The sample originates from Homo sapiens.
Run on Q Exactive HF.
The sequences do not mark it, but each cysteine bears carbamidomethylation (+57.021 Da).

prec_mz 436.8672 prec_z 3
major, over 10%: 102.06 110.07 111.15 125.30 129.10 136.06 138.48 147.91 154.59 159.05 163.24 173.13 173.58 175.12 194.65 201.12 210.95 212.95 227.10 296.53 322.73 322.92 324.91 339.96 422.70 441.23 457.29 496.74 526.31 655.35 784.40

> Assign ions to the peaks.
- y1 +R, 175.12
- y4 +PGK, 457.29
- b2 +SL, 201.12
- y5-H3PO4, 526.31
- y6-H3PO4, 655.35
- y7-H3PO4, 784.40
- y8-H3PO4++, 441.23
- a2, 173.13
- imm. E, 102.06

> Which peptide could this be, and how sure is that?
SLEPEES(+79.97)PGKR, near certain, 99%

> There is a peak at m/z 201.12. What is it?
The signal at m/z 201.12 corresponds to b2, namely the first 2 residues (SL), charge 1+.

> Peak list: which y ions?
y1 and y4.

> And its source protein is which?
PHD finger protein 20 (PHF20, Q9BVI0), residues 482 to 492.